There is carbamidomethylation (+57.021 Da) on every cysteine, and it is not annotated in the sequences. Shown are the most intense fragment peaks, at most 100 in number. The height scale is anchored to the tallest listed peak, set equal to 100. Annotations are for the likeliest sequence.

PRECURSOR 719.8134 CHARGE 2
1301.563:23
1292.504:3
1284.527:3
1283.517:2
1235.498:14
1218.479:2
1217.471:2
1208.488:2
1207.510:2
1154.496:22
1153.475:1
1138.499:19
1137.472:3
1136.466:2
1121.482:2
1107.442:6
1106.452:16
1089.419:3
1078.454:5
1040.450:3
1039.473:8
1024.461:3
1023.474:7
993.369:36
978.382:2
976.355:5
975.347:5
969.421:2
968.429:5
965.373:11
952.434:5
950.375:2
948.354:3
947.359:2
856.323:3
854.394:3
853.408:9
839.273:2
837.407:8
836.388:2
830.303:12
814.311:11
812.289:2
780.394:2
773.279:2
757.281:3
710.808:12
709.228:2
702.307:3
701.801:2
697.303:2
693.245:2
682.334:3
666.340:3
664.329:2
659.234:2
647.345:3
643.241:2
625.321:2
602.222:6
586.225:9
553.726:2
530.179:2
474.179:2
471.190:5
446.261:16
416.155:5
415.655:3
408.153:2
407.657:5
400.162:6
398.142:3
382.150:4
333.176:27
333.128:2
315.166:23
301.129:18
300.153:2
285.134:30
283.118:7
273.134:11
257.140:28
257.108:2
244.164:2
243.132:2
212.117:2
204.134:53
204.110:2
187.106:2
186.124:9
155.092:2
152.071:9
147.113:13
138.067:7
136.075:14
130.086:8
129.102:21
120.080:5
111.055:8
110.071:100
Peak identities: none made
Likeliest peptide: not identified

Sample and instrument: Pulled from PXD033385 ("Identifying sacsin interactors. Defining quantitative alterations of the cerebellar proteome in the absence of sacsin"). Species in the dataset: Homo sapiens and Mus musculus. Conditions of this sample: strain: C57BL/6; material: cerebellum; genotype: Sacs knockout; extract: whole tissue lysate (8 M urea); method: Orbitrap Exploris 480. The protease used was trypsin. The data were collected using HCD fragmentation.